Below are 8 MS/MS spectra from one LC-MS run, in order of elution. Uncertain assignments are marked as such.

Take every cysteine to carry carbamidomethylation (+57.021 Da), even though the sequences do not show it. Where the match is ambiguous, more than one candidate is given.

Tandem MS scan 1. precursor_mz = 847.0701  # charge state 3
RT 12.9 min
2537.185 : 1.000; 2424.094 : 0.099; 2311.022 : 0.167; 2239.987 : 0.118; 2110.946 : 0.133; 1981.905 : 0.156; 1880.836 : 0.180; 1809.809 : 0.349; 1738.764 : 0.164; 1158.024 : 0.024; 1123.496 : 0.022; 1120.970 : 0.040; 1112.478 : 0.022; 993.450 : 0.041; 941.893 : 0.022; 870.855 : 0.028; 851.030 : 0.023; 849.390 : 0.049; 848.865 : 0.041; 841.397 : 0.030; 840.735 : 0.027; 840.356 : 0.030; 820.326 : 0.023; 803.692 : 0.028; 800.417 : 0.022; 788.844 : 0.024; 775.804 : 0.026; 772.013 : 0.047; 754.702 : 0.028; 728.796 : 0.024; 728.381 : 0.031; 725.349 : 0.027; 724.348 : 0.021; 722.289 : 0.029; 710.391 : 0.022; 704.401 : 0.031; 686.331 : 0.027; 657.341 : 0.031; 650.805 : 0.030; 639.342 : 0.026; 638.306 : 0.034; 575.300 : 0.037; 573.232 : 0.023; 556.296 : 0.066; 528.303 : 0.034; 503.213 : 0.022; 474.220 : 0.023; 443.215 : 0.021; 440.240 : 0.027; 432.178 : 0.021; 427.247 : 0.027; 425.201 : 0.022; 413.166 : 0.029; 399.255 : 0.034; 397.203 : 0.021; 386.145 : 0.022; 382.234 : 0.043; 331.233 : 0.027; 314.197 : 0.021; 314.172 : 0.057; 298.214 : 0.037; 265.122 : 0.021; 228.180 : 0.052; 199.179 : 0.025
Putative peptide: no reliable match
Seems to contain ions of: ILAEETAAYEGNENEAEKEDALK (3+), giving b3 298.214, y3 331.233, b5 556.296, y5 575.300, b6 657.341, b7 728.381, y16 1809.809, y18 1981.905, y19 2110.946, y20 2239.987, y21 2311.022, y22 2424.094

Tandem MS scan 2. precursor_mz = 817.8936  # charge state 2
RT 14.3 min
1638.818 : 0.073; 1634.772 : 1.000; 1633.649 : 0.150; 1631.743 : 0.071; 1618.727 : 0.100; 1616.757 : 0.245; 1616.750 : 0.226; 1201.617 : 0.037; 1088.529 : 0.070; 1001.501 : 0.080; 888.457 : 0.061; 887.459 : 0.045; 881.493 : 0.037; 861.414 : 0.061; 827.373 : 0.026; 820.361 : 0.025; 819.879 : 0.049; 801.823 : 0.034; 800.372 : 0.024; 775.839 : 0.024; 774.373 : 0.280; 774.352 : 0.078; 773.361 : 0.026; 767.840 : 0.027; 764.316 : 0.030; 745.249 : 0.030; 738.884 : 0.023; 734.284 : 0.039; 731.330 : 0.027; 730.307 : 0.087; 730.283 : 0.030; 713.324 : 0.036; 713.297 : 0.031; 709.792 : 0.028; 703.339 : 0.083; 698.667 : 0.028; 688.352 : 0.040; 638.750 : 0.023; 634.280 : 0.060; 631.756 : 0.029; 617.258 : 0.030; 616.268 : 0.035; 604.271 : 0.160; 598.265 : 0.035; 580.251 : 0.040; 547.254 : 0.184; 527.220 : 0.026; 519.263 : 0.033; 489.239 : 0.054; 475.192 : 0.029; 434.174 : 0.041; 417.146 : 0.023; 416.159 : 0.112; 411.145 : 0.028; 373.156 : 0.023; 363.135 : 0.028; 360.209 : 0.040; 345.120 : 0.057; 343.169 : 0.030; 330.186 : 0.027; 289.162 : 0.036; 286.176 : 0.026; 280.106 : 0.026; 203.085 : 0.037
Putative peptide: none found

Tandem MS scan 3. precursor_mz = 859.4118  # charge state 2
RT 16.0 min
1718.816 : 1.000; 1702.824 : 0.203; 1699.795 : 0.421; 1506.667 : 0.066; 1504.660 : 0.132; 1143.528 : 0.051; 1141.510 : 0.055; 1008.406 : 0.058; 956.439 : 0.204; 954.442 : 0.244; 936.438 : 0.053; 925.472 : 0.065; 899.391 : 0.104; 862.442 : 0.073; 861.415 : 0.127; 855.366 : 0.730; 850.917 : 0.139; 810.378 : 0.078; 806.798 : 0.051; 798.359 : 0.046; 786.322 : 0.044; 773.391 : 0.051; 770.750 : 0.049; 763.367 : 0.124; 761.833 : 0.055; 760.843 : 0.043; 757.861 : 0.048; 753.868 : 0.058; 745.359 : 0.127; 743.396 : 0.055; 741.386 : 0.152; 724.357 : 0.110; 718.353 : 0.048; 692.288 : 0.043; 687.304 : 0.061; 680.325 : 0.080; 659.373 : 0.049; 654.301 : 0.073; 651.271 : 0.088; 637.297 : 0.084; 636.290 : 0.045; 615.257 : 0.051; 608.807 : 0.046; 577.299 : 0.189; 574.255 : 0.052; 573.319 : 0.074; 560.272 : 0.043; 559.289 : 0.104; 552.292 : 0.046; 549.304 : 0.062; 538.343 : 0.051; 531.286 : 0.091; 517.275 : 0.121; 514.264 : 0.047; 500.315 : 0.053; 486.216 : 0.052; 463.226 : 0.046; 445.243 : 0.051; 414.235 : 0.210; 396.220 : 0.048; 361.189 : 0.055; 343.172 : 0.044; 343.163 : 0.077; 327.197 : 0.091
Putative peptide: unidentified

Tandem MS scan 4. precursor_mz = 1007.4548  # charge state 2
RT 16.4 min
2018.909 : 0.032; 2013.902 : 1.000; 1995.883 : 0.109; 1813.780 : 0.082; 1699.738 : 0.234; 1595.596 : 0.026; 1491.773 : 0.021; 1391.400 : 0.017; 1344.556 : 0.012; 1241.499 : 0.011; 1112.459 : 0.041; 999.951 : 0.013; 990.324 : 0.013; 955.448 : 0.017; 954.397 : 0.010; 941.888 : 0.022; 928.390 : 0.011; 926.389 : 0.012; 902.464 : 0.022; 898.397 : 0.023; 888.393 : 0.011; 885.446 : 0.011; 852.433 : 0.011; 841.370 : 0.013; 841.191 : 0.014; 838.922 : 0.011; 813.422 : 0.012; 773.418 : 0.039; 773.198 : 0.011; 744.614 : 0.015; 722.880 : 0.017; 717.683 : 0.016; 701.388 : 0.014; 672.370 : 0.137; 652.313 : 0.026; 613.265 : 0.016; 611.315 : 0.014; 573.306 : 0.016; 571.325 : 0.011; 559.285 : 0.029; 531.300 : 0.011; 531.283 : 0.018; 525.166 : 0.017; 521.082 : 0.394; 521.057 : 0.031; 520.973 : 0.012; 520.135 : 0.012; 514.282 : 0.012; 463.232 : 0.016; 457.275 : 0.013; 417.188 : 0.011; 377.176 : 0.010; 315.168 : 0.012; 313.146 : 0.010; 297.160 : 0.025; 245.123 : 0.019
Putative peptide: unassigned

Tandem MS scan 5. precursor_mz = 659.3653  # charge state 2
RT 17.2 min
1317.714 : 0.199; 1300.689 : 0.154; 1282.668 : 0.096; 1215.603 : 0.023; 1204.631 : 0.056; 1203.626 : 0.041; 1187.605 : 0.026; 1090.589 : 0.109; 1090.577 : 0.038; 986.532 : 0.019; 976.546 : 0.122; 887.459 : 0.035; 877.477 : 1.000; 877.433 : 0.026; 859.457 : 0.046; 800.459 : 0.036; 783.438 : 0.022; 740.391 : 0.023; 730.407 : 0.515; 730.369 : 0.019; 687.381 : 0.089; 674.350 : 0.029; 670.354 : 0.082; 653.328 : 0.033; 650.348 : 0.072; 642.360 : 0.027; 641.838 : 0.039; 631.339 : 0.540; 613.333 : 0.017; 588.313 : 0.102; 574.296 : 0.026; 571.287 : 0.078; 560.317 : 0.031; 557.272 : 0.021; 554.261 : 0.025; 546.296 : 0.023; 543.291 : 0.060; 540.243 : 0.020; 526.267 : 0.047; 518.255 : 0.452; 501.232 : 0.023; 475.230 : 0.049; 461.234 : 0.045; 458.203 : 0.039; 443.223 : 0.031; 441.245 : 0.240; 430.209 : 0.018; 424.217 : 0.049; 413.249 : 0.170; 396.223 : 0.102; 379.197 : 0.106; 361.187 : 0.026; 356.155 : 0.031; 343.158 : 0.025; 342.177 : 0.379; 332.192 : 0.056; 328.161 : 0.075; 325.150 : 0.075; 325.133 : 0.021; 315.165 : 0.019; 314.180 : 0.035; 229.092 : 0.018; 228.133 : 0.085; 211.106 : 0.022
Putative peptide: unknown

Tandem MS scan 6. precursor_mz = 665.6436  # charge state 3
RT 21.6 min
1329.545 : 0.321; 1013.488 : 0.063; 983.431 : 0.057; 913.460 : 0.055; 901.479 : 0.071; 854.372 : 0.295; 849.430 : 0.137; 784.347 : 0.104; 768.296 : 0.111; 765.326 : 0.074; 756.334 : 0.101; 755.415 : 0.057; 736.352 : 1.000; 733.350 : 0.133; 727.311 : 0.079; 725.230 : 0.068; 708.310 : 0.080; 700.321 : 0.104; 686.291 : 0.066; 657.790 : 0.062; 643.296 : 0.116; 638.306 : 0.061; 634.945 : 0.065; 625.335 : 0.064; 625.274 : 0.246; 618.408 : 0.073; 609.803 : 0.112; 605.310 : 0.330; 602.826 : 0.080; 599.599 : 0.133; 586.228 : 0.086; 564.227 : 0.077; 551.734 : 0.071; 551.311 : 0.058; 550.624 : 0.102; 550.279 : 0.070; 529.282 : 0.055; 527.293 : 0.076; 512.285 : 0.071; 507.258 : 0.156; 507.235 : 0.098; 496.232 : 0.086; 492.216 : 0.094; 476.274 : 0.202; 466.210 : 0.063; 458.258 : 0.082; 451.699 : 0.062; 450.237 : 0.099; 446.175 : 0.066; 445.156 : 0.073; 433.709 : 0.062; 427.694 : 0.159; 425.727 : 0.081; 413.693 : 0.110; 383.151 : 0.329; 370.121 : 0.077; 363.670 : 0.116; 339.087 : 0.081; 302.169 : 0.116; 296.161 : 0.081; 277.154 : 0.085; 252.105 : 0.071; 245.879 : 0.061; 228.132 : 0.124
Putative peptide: not identified

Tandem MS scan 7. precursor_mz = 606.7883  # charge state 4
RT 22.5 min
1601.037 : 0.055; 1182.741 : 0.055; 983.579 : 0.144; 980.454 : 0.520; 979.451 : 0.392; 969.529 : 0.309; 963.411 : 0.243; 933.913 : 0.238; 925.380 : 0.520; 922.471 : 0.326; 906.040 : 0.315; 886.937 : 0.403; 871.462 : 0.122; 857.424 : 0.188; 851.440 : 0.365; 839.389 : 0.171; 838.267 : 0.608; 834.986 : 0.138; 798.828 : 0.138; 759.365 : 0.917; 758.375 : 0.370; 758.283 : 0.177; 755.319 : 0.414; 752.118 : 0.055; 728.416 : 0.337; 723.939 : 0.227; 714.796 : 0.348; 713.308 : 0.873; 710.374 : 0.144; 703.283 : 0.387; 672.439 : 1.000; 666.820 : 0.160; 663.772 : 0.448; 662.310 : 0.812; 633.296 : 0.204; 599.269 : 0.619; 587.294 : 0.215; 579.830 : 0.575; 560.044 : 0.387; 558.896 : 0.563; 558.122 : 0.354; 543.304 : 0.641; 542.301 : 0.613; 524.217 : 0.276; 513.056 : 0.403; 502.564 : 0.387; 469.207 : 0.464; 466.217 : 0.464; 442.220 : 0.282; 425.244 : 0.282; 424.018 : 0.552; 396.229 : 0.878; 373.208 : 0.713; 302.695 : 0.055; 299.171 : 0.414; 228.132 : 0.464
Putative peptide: unidentified

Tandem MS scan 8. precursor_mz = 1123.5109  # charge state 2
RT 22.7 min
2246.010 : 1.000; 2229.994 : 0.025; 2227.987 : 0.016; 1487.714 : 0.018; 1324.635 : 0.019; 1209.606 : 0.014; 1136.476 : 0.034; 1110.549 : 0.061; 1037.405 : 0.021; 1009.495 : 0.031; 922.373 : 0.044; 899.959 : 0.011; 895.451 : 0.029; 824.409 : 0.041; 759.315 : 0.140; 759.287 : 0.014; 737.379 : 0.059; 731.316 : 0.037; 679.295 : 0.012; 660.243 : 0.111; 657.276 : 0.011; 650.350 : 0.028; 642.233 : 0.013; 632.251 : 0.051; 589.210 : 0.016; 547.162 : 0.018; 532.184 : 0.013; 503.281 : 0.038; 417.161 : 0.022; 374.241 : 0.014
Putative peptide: no peptide assigned

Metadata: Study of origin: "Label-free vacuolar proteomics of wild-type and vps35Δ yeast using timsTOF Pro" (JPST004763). The sample was sourced from Saccharomyces cerevisiae. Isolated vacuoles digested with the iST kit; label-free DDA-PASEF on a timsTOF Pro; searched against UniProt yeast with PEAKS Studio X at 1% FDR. Enzymatic digestion was performed using trypsin. Acquisition instrument: timsTOF Pro.